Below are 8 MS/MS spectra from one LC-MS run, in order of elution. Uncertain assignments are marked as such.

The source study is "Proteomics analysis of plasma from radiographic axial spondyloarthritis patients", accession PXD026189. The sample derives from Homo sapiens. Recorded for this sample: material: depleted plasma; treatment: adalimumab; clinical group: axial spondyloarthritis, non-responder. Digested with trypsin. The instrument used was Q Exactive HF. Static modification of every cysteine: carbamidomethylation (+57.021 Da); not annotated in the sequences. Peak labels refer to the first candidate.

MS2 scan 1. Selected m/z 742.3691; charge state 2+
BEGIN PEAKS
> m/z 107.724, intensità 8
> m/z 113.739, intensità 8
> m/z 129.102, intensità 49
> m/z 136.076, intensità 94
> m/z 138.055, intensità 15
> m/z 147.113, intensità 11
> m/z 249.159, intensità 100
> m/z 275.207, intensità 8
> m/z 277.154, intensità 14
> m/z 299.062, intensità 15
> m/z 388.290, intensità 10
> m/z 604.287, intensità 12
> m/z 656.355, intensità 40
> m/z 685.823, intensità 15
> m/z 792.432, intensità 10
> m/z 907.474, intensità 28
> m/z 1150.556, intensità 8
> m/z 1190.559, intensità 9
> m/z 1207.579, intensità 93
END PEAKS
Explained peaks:
147.113  y1
275.207  y2
388.290  y3
907.474  y8
1150.556  y10
1207.579  y11
604.287  y11++
685.823  y12++
277.154  b2
129.102  y1-H2O
1190.559  y11-NH3
249.159  a2
136.076  imm Y
Peptide matches:
- IYGNQ[Deamidated]DTSSQ[Deamidated]LKK	moderate, 80%
- IYGN[Deamidated]QDTSSQ[Deamidated]LKK	very weak, 20%
Positional isomers that this scan does not fully resolve.

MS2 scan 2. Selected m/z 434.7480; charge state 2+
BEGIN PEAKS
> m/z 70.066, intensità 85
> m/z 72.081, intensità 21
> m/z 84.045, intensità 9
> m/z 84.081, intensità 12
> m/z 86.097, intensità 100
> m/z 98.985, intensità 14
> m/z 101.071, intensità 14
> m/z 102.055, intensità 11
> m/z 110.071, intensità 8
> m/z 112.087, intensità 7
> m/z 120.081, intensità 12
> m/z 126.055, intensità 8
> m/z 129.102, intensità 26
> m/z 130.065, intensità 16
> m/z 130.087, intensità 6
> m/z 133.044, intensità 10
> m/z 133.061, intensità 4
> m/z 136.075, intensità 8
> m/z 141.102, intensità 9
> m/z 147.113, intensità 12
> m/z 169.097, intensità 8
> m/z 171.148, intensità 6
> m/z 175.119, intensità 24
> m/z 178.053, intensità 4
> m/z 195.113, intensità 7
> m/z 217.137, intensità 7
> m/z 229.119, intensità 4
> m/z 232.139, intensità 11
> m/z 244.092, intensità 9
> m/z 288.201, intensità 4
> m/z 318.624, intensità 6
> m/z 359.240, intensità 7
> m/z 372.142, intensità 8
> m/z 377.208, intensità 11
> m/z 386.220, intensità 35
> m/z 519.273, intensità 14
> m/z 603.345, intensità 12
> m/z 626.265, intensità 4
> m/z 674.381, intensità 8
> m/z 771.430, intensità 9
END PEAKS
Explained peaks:
175.119  y1
288.201  y2
603.345  y5
674.381  y6
771.430  y7
386.220  y7++
195.113  b2
141.102  int PA-CO
169.097  int PA
229.119  int EV
70.066  imm P
72.081  imm V
84.045  imm E-H2O
86.097  imm L/I
102.055  imm E
112.087  imm R-NH3
Peptide matches:
- PPASEVLR	very strong, 98%

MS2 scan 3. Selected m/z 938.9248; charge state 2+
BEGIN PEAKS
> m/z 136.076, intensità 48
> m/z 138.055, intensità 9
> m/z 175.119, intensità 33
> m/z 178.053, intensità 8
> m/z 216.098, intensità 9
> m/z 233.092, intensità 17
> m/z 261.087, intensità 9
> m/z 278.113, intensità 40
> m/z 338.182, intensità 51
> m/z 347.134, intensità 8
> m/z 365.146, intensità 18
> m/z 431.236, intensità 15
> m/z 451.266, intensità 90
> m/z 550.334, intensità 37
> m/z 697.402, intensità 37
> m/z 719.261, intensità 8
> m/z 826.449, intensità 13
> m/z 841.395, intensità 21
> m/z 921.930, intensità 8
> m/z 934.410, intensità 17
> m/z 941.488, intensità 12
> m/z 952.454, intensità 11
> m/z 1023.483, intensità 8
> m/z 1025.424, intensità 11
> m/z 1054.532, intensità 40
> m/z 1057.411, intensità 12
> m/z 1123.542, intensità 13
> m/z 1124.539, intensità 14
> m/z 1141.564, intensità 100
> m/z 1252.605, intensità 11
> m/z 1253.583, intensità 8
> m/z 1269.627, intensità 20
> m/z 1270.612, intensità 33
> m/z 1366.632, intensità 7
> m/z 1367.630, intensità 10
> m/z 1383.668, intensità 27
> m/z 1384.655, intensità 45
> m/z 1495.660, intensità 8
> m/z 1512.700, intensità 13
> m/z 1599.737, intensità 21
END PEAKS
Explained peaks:
175.119  y1
338.182  y2
451.266  y3
550.334  y4
697.402  y5
826.449  y6
1054.532  y8
1141.564  y9
1270.612  y10
1384.655  y11
1512.700  y12
1599.737  y13
278.113  b2
365.146  b3
1124.539  y9-NH3
1252.605  y10-H2O
1253.583  y10-NH3
1366.632  y11-H2O
1367.630  y11-NH3
261.087  b2-NH3
347.134  b3-H2O
719.261  b6-NH3
216.098  int SQ
136.076  imm Y
Peptide matches:
- YNSQNQ[Deamidated]SNNQ[Deamidated]FVLYR	moderate, 65%
- YNSQ[Deamidated]NQSNNQ[Deamidated]FVLYR	very weak, 25%
- YNSQN[Deamidated]QSNNQ[Deamidated]FVLYR	very weak, 10%
Positional isomers that this scan does not fully resolve.

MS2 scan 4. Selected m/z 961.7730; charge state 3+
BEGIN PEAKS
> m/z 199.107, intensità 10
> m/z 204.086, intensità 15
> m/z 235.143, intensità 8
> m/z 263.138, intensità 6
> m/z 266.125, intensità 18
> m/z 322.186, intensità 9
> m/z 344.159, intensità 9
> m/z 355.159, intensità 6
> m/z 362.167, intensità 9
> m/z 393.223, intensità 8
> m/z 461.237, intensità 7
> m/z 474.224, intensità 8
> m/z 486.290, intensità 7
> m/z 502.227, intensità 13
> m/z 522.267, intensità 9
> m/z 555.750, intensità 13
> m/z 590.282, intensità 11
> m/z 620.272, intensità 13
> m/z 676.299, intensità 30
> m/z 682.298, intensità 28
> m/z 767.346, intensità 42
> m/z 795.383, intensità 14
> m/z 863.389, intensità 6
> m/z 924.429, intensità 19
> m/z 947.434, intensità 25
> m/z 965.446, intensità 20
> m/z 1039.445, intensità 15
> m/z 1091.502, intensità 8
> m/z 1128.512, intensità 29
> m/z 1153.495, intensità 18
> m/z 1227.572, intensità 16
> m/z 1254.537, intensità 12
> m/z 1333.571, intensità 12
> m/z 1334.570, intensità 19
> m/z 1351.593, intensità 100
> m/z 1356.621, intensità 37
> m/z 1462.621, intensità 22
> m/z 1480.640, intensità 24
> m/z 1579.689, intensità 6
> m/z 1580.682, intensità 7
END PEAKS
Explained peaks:
863.389  y9
1351.593  y13
676.299  y13++
1333.571  y13-H2O
1334.570  y13-NH3
1462.621  y14-NH3
Peptide matches:
- NGEVWTFGVNNKGQCGRDTGAMNQGGK with an M+1 precursor	very weak, 35%
- NGEVWTFGVNNKGQ[Deamidated]CGRDTGAMNQGGK	very weak, 15%
- another sequence or form	weak, 50%
The extra dalton could be deamidation or an isotope peak.

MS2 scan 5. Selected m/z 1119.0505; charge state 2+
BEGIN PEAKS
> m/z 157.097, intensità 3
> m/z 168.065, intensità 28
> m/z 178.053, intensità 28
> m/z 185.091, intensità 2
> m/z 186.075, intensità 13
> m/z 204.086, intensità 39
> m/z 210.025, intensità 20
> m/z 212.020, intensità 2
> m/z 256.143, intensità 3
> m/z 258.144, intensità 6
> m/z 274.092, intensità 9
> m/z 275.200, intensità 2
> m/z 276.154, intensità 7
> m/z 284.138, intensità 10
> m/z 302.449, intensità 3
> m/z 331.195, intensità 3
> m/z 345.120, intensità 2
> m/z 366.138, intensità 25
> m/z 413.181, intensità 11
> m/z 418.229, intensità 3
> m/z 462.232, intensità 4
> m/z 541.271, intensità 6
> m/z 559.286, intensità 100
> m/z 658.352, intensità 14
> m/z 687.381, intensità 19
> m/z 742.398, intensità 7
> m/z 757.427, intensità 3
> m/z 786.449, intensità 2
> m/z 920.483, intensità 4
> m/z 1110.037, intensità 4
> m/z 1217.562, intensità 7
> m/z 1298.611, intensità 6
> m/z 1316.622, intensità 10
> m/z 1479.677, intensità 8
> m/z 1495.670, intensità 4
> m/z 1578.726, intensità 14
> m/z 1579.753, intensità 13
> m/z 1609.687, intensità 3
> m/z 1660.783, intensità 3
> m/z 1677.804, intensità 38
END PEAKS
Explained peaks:
276.154  y2
462.232  y3
559.286  y4
658.352  y5
757.427  y6
920.483  y7
742.398  b7
1217.562  b11
1316.622  b12
1479.677  b13
1578.726  b14
1677.804  b15
258.144  y2-H2O
541.271  y4-H2O
1298.611  b12-H2O
1660.783  b15-NH3
1110.037  precursor-NH3++
256.143  int PW-CO
284.138  int PW
413.181  int PWE
Peptide matches:
- KLGQSLDCN[Deamidated]AEVYVVPWEK with an M+1 precursor	strong, 90%

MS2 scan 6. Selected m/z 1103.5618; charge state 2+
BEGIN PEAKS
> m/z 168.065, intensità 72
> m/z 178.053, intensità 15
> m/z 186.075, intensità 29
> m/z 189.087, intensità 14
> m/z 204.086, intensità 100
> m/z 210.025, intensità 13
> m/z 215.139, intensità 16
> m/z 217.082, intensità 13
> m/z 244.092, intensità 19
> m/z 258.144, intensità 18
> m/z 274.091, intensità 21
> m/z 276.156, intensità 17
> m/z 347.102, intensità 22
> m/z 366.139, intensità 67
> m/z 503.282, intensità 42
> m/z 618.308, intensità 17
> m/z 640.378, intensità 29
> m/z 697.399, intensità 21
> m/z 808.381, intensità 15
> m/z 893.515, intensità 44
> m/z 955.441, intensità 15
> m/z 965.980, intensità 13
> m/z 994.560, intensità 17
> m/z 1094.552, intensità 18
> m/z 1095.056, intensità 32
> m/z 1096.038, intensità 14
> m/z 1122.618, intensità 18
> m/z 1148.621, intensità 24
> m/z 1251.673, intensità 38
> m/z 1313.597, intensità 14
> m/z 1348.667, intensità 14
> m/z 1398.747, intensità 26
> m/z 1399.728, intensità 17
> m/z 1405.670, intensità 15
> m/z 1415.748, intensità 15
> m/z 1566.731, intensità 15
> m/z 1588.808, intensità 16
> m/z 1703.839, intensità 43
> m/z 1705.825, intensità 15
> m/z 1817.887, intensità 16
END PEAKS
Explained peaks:
276.156  y2
503.282  y4
618.308  y5
808.381  y6
955.441  y7
1313.597  y10
1566.731  y13
640.378  b5
697.399  b6
893.515  b8
994.560  b9
1122.618  b10
1251.673  b11
1398.747  b12
1588.808  b13
1703.839  b14
1817.887  b15
965.980  b16++
258.144  y2-H2O
1094.552  precursor-H2O++
1095.056  precursor-NH3++
Peptide matches:
- LREQLGPVTQEFW[Trp->Kynurenin]DNLEK	strong, 90%

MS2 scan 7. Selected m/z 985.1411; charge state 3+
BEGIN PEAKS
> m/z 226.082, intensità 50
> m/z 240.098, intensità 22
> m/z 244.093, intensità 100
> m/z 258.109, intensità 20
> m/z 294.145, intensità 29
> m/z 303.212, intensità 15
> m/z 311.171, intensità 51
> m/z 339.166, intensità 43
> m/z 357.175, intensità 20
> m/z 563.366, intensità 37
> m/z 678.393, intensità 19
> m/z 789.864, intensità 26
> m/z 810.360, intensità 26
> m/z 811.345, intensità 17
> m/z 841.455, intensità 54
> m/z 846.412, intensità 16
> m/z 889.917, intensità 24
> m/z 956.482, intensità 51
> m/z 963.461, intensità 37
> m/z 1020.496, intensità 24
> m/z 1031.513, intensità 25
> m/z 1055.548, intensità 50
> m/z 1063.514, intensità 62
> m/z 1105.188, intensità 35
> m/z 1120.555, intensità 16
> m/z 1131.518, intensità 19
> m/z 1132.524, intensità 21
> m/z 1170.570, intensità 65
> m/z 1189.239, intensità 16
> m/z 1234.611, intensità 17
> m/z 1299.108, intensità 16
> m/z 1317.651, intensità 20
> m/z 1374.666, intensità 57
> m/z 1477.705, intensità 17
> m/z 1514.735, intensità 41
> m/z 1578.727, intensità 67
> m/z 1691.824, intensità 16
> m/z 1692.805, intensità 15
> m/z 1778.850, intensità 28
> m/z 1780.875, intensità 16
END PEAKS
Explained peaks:
303.212  y2
563.366  y4
678.393  y5
841.455  y6
956.482  y7
1055.548  y8
1170.570  y9
1317.651  y10
1374.666  y11
1578.727  y13
789.864  y13++
1691.824  y14
846.412  y14++
1778.850  y15
889.917  y15++
963.461  y16++
1063.514  y18++
1234.611  y21++
1299.108  y22++
244.093  b2
357.175  b3
1514.735  y13-CH4SO
1031.513  y18-CH4SO++
226.082  b2-H2O
339.166  b3-H2O
810.360  b7-H2O
811.345  b7-NH3
Peptide matches:
- ENIQ[Deamidated]DNISLFSLGM[Oxidation]GFDVDYDFLKR	weak, 45%
- ENIQDNISLFSLGM[Oxidation]GFDVDYDFLKR with an M+1 precursor	weak, 45%
- ENIQDN[Deamidated]ISLFSLGM[Oxidation]GFDVDYDFLKR	very weak, 5%

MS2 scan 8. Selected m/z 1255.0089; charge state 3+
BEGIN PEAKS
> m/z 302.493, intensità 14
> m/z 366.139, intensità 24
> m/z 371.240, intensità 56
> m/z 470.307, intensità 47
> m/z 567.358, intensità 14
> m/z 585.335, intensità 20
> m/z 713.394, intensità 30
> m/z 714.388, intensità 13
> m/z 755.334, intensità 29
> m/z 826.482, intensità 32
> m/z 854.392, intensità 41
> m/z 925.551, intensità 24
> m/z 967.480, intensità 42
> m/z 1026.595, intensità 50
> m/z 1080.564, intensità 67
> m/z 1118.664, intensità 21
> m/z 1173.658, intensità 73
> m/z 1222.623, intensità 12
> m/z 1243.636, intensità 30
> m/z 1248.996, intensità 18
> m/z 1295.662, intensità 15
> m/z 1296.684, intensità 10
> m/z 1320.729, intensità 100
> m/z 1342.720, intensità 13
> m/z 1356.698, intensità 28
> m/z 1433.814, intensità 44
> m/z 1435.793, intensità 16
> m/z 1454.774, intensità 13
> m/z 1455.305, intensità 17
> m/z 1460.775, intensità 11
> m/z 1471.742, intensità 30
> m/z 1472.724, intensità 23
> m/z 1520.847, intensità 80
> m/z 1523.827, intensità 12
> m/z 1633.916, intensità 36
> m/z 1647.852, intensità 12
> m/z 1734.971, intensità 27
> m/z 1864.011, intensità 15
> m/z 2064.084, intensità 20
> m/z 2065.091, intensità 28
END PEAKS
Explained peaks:
371.240  y3
470.307  y4
585.335  y5
713.394  y6
826.482  y7
925.551  y8
1026.595  y9
1173.658  y10
1320.729  y11
1433.814  y12
1520.847  y13
1633.916  y14
1734.971  y15
1864.011  y16
2065.091  y18
1455.305  y25++
755.334  b7
854.392  b8
967.480  b9
1080.564  b10
1243.636  b11
1356.698  b12
1471.742  b13
1295.662  b23++
1460.775  b26-NH3++
1248.996  precursor-H2O+++
Peptide matches:
- TEVSSNHVLIYLDKVSNQ[Deamidated]TLSLFFTVLQDVPVR	weak, 60%
- TEVSSNHVLIYLDKVSN[Deamidated]QTLSLFFTVLQDVPVR	very weak, 25%
- TEVSSNHVLIYLDKVSNQTLSLFFTVLQDVPVR with an M+1 precursor	very weak, 10%